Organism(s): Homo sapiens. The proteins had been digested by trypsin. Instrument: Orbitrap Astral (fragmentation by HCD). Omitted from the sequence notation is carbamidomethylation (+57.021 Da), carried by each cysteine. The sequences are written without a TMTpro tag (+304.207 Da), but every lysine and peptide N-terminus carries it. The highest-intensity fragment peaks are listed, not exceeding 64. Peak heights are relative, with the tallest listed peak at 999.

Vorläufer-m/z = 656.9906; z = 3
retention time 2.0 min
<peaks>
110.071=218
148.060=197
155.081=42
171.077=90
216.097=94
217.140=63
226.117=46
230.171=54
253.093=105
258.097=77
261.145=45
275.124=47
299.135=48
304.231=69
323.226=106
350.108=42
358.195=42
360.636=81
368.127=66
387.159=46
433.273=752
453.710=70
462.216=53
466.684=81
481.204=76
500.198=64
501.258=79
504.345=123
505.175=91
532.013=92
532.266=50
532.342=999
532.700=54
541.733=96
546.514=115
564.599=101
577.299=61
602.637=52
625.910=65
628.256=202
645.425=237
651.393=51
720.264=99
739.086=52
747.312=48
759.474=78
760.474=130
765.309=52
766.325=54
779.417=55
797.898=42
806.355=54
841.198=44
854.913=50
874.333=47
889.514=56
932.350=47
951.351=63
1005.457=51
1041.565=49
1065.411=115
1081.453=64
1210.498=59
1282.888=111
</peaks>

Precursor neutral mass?
Take the m/z, subtract 1.00728, multiply what remains by 3, and you get 1967.950 Da.

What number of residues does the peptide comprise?
The peptide has 14 residues.

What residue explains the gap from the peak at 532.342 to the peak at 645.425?
The observed gap, 113.083, agrees with the residue mass of leucine or isoleucine (L/I), 113.084.

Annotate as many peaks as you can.
y1: 148.060
y2: 261.145
y5: 628.256
y6: 765.309
y9: 1081.453
y10: 1210.498
b1: 433.273
b2: 532.342
b3: 645.425
b4: 759.474
b12^2: 854.913
y6-18: 747.312
a2: 504.345
internal SQ: 216.097
internal HD: 253.093
internal HH: 275.124
internal HDDL: 481.204
internal HHDD: 505.175
Imm-H: 110.071

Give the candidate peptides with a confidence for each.
1. QVINETSQHHDDLE, probability 99%

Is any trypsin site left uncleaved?
There are none.